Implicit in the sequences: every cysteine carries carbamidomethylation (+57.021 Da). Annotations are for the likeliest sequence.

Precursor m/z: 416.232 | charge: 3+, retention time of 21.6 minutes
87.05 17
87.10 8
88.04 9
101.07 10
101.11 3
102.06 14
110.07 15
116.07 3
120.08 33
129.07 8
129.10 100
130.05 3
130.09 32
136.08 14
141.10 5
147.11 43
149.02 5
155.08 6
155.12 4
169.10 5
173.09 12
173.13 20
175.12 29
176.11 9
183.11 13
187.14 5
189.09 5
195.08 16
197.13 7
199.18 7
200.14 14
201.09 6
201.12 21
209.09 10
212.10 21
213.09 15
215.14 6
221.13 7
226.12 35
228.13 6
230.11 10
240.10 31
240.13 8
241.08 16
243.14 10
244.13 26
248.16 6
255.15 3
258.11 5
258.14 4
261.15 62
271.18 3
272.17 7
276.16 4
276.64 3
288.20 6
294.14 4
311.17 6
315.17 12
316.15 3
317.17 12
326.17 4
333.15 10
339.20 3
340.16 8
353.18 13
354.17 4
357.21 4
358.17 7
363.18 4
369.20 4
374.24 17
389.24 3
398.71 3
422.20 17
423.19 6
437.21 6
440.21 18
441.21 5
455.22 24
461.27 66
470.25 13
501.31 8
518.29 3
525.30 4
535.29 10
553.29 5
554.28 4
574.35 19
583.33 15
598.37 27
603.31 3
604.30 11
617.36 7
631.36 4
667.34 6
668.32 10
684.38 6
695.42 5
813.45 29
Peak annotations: 87.05: a1+; 88.04: imm D; 101.11: imm K; 175.12: y1+; 226.12: b2-NH3+; 243.14: b2+; 271.18: y2-NH3+; 276.64: b5++; 288.20: y2+; 340.16: b3-H2O+; 358.17: b3+; 437.21: b4-H2O+; 455.22: b4+; 501.31: y5+; 598.37: y6+; 695.42: y7+
First choice: NKDPPPPAAAIR, probability 90%
Mods: none; Calculated monoisotopic mass: 1245.6830 Da; Intensity explained: 16%; Cleavages seen: 8 of 11; Observed mass: 1245.674 Da; Residues whose order the peaks leave open: N1-K2

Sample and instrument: Biological source: Schistosoma mansoni. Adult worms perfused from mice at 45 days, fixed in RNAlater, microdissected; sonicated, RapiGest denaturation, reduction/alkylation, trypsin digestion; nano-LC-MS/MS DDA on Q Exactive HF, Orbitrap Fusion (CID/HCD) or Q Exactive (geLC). Recorded for this sample: material: male head; time: adult, 45 days after mouse infection; sex: male. The peptides come from proteins digested with trypsin.